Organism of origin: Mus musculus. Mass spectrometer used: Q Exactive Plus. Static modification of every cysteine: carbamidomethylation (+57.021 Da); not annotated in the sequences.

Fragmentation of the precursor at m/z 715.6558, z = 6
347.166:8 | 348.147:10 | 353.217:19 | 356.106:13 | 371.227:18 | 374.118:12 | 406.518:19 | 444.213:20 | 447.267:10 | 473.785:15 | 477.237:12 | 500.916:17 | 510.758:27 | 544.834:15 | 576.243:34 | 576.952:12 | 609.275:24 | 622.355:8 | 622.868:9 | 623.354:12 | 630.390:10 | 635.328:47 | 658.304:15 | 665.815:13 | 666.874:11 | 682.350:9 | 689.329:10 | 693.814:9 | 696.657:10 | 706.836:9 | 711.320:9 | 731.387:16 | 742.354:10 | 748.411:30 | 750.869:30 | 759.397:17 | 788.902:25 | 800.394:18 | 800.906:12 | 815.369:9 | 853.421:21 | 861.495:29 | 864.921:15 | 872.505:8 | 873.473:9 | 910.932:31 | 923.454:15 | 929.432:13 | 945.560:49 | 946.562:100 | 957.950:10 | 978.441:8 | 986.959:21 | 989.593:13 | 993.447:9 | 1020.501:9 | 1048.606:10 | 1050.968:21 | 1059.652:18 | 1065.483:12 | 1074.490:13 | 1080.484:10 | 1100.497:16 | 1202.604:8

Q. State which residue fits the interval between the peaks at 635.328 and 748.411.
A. The observed gap, 113.083, agrees with the residue mass of leucine or isoleucine (L/I), 113.084.

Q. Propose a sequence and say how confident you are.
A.
1. CGSGPVHISGQHLVAVEEDAES[Phospho]EDEDEEDVKLLGMSGKR [99%]

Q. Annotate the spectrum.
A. 447.267 (y4), 635.328 (y6), 748.411 (y7), 861.495 (y8), 989.593 (y9), 544.834 (y10++), 666.874 (y12++), 731.387 (y13++), 788.902 (y14++), 853.421 (y15++), 910.932 (y16++), 348.147 (b7++), 1080.484 (b11), 609.275 (b12++), 406.518 (b12+++), 665.815 (b13++), 444.213 (b13+++), 477.237 (b14+++), 750.869 (b15++), 500.916 (b15+++), 800.394 (b16++), 864.921 (b17++), 576.952 (b17+++), 986.959 (b19++), 658.304 (b19+++), 1074.490 (y19-H3PO4++), 706.836 (b14-NH3++), 742.354 (b15-NH3++), 978.441 (b19-NH3++), 356.106 (int EED-H2O), 374.118 (int EED), 800.906 (b16++ 13C)

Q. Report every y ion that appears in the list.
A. y4, y6, y7, y8, y9, y10, y12, y13, y14, y15 and y16.

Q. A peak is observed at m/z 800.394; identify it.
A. The signal at m/z 800.394 corresponds to b16++, namely the first 16 residues (CGSGPVHISGQHLVAV), charge 2+.

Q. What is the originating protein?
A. Nucleophosmin (Npm1, Q61937), residues 104 to 142.

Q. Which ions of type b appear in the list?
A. b7, b11, b12, b13, b14, b15, b16, b17 and b19.